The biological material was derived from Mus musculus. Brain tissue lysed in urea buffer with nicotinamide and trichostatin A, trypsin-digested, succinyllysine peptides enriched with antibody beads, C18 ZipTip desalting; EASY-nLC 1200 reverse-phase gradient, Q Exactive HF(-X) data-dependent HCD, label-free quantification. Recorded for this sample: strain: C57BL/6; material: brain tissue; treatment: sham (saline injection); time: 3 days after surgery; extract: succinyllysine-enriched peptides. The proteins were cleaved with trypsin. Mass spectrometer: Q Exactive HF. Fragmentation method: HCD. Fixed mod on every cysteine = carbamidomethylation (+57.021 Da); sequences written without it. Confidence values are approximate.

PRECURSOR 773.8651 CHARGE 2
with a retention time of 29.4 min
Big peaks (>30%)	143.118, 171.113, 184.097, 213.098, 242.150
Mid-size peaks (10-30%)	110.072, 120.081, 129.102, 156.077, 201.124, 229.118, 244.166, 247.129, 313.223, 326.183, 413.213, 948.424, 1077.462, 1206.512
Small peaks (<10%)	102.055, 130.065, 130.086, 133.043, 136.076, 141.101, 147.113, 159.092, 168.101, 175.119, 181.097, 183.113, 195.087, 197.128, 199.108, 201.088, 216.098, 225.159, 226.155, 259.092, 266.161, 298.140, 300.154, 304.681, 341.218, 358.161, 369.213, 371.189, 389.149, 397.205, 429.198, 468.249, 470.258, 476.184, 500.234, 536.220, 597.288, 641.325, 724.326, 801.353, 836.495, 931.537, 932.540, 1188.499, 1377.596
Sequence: AVAVEEFCK[Succinyl]SLGH
Confidence: highly likely
Modifications: succinylation on K9
Mass error: +1.5 ppm
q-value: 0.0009
Organism: Mus musculus
Precursor neutral mass: 1545.716 Da
Peptide ends: one end was not made by the enzyme
Residues whose order the peaks leave open: A1-V2
Matched peaks: 102.055 is immonium E | 110.072 is immonium H | 120.081 is immonium F | 133.043 is immonium C(cam) | 143.118 is a2 | 156.077 is y1 | 171.113 is b2 | 183.113 is int(SL-H2O) | 195.087 is y2-H2O | 201.124 is int(SL) | 213.098 is y2 | 229.118 is int(VE) | 242.150 is b3 | 259.092 is int(EE) | 300.154 is int(AVE) | 313.223 is a4 | 326.183 is y3 | 341.218 is b4 | 358.161 is int(VEE) | 389.149 is int(CK[Succinyl]) | 413.213 is y4 | 429.198 is int(AVEE) | 470.258 is b5 | 476.184 is int(CK[Succinyl]S) | 536.220 is int(FCK[Succinyl]) | 641.325 is y5 | 801.353 is y6 | 948.424 is y7 | 1077.462 is y8 | 1188.499 is y9-H2O | 1206.512 is y9